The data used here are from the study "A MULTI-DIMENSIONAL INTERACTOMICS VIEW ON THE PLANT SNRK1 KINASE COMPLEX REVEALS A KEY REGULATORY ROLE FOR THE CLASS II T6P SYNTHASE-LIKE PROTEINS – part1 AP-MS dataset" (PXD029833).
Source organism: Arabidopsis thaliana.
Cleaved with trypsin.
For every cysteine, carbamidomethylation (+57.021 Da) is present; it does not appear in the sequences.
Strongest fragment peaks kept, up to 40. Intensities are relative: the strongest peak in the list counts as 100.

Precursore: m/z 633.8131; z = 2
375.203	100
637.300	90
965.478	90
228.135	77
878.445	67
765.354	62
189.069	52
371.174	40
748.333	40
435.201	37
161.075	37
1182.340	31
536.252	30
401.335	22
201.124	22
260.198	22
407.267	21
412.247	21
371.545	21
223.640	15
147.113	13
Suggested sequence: GMLSIQTTCQK (99%)
Formula: C51H91N15O18S2; Bond coverage: 8 of 10; Precursor neutral mass: 1265.612 Da; Residues whose order the peaks leave open: G1-M2, C9-Q10
Ions assigned:
147.11  y1
161.08  a2
189.07  b2
201.12  int. LS
371.17  b4-H2O
435.20  y3
536.25  y4
637.30  y5
748.33  y6-NH3
765.35  y6
878.45  y7
965.48  y8